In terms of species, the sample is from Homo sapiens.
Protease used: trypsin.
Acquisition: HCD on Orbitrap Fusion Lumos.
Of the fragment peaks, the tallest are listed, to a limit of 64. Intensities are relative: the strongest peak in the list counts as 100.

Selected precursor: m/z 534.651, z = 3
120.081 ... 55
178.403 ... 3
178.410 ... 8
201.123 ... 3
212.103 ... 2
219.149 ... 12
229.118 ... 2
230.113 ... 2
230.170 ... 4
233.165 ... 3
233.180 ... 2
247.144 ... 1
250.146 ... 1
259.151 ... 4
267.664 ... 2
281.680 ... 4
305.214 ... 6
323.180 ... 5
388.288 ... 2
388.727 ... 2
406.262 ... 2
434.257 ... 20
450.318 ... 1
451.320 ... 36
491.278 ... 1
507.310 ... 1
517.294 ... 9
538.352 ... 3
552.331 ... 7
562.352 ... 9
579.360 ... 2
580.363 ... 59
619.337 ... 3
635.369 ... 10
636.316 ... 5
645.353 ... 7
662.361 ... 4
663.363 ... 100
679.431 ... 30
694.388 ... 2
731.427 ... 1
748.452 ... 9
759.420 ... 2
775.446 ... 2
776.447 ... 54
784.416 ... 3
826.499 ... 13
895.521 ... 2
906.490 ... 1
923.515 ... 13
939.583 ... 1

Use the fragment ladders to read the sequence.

Precursor m/z 534.651, charge 3+, neutral mass 1600.931 Da.

The y ions, taken from the C-terminus, build up from water plus a proton (19.018):
y1 451.320: +432.302 = K(+304.21)
y2 580.363: +129.043 = E
y3 679.431: +99.068 = V
y4 826.499: +147.068 = F
y5 939.583: +113.084 = L/I
Beyond the last y ion, up to the whole peptide (MH+): 662.36 = unidentified residues

In the b series, reading runs from the N-terminus and begins at a proton (1.007):
b1 434.257: +433.250 = E with the terminal +304.21
b3 663.363: +229.106 = a gap that fits Q + T (order open)
b4 776.447: +113.084 = L/I
b5 923.515: +147.068 = F
Gap between the last b ion and the whole peptide (MH+, less water): 660.41 = unidentified residues

Partial sequence: [TMTpro]-E[229.106]LFVEK[TMTpro]. Any L could be I.

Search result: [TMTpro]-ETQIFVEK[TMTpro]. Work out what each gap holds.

The gap of 229.106 is TQ, calculated 229.106.
Calculated mass 1600.932 Da; observed 1600.931 Da.

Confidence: confident
Fragment annotation:
b3	663.36
y2	580.36
immonium F	120.08
b4	776.45
y1	451.32
y3	679.43
b1	434.26
b5	923.52
y4	826.50
FV-28 internal	219.15
a3	635.37
y2-18	562.35
b2-18	517.29
a4	748.45
b3-18	645.35
whole tag	305.21
y2-18^2+	281.68
VE-28 internal	201.12
a5	895.52
a1	406.26
TQ internal	230.11
VE internal	229.12
TQ-18 internal	212.10
b4-17	759.42
FV internal	247.14
b5-17	906.49
y5	939.58
a2	507.31